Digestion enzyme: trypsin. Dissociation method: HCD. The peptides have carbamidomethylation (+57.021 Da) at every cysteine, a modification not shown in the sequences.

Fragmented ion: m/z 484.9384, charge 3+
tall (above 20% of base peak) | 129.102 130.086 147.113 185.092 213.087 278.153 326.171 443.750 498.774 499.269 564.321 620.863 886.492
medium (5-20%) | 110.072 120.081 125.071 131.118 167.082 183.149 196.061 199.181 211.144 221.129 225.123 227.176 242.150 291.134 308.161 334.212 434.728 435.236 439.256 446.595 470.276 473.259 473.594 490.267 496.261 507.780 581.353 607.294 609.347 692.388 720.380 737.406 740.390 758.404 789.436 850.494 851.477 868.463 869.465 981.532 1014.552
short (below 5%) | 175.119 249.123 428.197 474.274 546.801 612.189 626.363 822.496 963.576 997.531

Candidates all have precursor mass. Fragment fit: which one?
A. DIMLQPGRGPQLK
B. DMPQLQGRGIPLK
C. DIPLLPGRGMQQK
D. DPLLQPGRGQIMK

D
A count of matched b and y ions gives 1 for A, 1 for B, 6 for C and 12 for D.

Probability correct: 0.99
Identified fragments:
- 129.10: y1-H2O
- 130.09: y1-NH3
- 147.11: y1
- 183.15: int. PL-CO
- 185.09: a2
- 199.18: int. LL-CO
- 211.14: int. PL
- 213.09: b2
- 227.18: int. LL
- 242.15: int. LQ
- 278.15: y2
- 308.16: b3-H2O
- 326.17: b3
- 435.24: y8-NH3++
- 439.26: b4
- 443.75: y8++
- 446.60: y12+++
- 496.26: int. PGRGQ
- 499.27: y9-NH3++
- 507.78: y9++
- 564.32: y10++
- 609.35: int. PGRGQI
- 620.86: y11++
- 789.44: y7
- 869.47: y8-NH3
- 886.49: y8
- 997.53: y9-NH3
- 1014.55: y9